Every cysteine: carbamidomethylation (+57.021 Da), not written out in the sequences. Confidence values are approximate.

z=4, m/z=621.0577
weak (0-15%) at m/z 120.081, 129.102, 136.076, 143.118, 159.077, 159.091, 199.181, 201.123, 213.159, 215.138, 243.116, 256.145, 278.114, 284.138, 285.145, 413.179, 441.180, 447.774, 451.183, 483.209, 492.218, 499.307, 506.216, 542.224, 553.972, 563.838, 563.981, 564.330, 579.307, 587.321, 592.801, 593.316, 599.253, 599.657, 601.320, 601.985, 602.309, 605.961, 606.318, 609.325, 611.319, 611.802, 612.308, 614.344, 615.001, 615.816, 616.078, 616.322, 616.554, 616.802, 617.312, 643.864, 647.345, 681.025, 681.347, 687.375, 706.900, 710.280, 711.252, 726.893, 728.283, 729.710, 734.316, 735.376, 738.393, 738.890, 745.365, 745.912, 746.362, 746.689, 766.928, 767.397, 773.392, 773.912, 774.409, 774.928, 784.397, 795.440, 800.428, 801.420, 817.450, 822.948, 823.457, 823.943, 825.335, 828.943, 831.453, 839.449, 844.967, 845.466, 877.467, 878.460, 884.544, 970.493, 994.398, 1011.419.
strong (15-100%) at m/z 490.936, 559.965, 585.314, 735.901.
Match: YNYTGEPWPSISHLAKDFIDK
P(correct): 99%
PTMs: none | Share of listed intensity explained: 63% | Residues whose order the peaks leave open: S12-K21
Assignments:
735.90  y13^2
490.94  y13^3
585.31  y15^3
159.09  imm W
877.47  y15^2
284.14  int(PW)
728.28  b6
825.34  b7
735.38  y19^3
278.11  b2
616.80  p-17^4
687.38  y12^2
136.08  imm Y
1011.42  b8
616.55  p-18^4
711.25  b6-17
828.94  y14^2
256.15  int(PW-28)
726.89  y13-18^2
120.08  imm F
542.22  b4
599.25  b5
441.18  b3
970.49  y17^2
129.10  y1-18
643.86  y11^2
994.40  b8-17
710.28  b6-18
773.39  y20^3
159.08  int(TG)
587.32  y10^2
451.18  int(YTGE)
201.12  int(SI)
647.35  y17^3
413.18  a3
681.03  y18^3

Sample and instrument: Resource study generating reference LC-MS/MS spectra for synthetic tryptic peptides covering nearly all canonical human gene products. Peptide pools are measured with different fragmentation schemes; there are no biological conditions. Sample conditions: run type: standard. MS/MS fragmentation: HCD. The peptides are synthetic standards.